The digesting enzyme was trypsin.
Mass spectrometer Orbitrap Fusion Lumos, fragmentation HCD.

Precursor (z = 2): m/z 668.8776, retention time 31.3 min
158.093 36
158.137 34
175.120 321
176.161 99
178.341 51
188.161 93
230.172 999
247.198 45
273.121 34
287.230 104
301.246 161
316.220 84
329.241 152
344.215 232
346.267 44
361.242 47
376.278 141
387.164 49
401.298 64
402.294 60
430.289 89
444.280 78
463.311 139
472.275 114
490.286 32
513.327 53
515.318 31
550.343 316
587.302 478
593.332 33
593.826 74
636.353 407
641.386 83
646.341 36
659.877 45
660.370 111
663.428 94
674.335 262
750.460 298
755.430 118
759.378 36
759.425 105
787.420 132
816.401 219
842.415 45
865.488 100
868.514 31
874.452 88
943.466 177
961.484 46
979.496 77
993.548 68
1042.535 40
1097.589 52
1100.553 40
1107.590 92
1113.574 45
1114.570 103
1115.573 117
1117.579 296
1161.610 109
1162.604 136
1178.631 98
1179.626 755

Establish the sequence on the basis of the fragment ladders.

Charge 2+ and m/z 668.8776 put the neutral mass of the precursor at 1335.741 Da.

y ladder, starting at 19.018 for water plus a proton, read from the C-terminus:
y1 376.278: +357.260 = K(+229.16)
y2 463.311: +87.033 = S
y3 550.343: +87.032 = S
y4 663.428: +113.085 = L/I
y5 750.460: +87.032 = S
y6 865.488: +115.028 = D
y7 993.548: +128.060 = Q
Final y -> MH+: 343.20 = N with the terminal +229.16

Stepping through the b ions from the N-terminus, beginning from a proton (1.007):
b1 344.215: +343.208 = N with the terminal +229.16
b2 472.275: +128.060 = Q
b3 587.302: +115.027 = D
b4 674.335: +87.033 = S
b5 787.420: +113.085 = L/I
b6 874.452: +87.032 = S
b7 961.484: +87.032 = S
How far from the last b ion to MH+ minus water? 357.25 = K(+229.16)

The matched sequence, (tmt)-NQDSISSK(tmt), has a theoretical mass of 1335.740 Da. Telling L from I takes more than these masses.

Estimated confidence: very high, 99%
Identified fragments:
m/z 376.278: y_1
m/z 463.311: y_2
m/z 550.343: y_3
m/z 663.428: y_4
m/z 750.460: y_5
m/z 865.488: y_6
m/z 993.548: y_7
m/z 344.215: b_1
m/z 472.275: b_2
m/z 587.302: b_3
m/z 674.335: b_4
m/z 787.420: b_5
m/z 874.452: b_6
m/z 961.484: b_7
m/z 943.466: b_7-H2O
m/z 316.220: a_1
m/z 444.280: a_2
m/z 646.341: a_4
m/z 759.425: a_5
m/z 659.877: parent-H2O²⁺
m/z 660.370: parent-NH3²⁺
m/z 230.172: whole tag